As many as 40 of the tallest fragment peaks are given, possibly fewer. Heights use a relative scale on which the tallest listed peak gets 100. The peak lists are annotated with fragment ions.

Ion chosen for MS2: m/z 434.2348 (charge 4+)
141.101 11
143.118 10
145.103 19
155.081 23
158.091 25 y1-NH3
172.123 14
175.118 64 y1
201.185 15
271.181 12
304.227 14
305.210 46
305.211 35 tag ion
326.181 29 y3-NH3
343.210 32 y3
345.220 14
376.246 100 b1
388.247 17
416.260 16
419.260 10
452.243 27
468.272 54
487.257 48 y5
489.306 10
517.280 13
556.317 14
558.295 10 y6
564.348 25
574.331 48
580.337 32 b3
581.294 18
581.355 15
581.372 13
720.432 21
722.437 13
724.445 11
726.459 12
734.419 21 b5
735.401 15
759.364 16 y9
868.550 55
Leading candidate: [+304.2054]-AFGPGLQGGSAGSPAR (99%)
Elemental formula: C68[13C]7H120N23[15N]O23
Intensity explained: 41%
Bonds covered: 8 of 15
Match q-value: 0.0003
Order not fixed by the main ion series: F2-G3, P4-G5, L6-Q7, G8-S10, G12-S13, P14-A15

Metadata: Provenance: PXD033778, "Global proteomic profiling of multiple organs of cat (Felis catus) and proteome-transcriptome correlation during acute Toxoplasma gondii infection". This one is from Felis catus. Conditions of this sample: time: 7 days post-infection. Proteins were cut into peptides with trypsin. Acquisition was done on TripleTOF 5600.